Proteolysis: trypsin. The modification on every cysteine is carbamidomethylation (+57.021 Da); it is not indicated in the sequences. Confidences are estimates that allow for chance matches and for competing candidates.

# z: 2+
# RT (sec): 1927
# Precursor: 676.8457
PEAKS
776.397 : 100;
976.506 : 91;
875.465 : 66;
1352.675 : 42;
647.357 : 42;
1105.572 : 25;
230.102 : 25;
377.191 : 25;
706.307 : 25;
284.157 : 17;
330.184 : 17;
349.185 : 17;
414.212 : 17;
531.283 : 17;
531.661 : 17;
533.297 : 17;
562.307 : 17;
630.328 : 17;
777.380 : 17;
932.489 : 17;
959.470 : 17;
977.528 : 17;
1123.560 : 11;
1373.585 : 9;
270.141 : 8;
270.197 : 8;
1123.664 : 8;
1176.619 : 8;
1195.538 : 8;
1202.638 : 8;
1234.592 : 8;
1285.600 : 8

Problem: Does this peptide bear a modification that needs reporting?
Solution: Negative.

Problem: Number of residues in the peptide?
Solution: A total of 13 residues.

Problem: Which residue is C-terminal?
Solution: Arginine (R).

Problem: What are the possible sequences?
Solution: SAAFTVENGSTIR
Conf.: 99%

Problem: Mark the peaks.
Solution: 776.397 is y7 | 976.506 is y9 | 875.465 is y8 | 1352.675 is precursor | 647.357 is y6 | 1105.572 is y10-18 | 377.191 is b4 | 349.185 is a4 | 533.297 is y5 | 562.307 is y10(2+) | 630.328 is y6-17 | 959.470 is y9-17 | 1123.560 is y10 | 270.197 is y2-18 | 1176.619 is y11-18

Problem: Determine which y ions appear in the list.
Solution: y5, y6, y7, y8, y9 and y10.

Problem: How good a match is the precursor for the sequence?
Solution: We calculate m/z 676.8439, so the error is +2.7 ppm.

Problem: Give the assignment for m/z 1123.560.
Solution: Peak m/z 1123.560 -> y10: the last 10 residues (FTVENGSTIR), charge 1+.